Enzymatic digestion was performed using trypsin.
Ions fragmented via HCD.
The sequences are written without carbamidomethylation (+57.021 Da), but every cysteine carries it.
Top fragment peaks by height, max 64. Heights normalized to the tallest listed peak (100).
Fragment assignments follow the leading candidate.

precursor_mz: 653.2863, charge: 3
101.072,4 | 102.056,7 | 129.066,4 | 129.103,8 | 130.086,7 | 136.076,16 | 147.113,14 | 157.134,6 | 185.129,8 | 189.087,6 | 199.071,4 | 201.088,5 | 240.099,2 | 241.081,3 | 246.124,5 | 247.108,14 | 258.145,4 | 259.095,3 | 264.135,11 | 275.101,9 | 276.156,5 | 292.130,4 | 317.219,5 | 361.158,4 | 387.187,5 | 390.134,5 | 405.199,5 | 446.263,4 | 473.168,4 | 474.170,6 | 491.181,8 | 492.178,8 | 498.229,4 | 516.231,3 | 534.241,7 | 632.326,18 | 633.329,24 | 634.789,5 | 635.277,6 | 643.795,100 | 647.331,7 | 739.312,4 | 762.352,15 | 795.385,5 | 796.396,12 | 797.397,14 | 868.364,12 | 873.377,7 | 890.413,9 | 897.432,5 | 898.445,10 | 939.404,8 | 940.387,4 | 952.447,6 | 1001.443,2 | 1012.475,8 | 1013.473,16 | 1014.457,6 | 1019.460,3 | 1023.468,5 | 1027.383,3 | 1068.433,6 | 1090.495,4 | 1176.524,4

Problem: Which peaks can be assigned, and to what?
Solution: imm Q (101.072) | imm E (102.056) | y1-H2O (129.103) | y1-NH3 (130.086) | imm Y (136.076) | y1 (147.113) | y2-H2O (258.145) | y2 (276.156) | b6-H2O++ (361.158) | y3-H2O (387.187) | y3 (405.199) | internal CTTE (492.178) | y4-H2O (516.231) | y4 (534.241) | y5 (647.331) | b6 (739.312) | y6 (762.352) | b7 (868.364) | y7-NH3 (873.377) | y7 (890.413) | b8 (939.404) | y8-H2O (1001.443) | y8 (1019.460) | b9 (1068.433) | y9 (1090.495)

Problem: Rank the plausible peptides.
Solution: GYRCTTEAEQDIEEEK, 99%

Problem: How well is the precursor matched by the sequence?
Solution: Computed m/z 653.2863, giving 0.0 ppm error.

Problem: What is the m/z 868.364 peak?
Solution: m/z 868.364 is b7: the first 7 residues (GYRCTTE), charge 1+.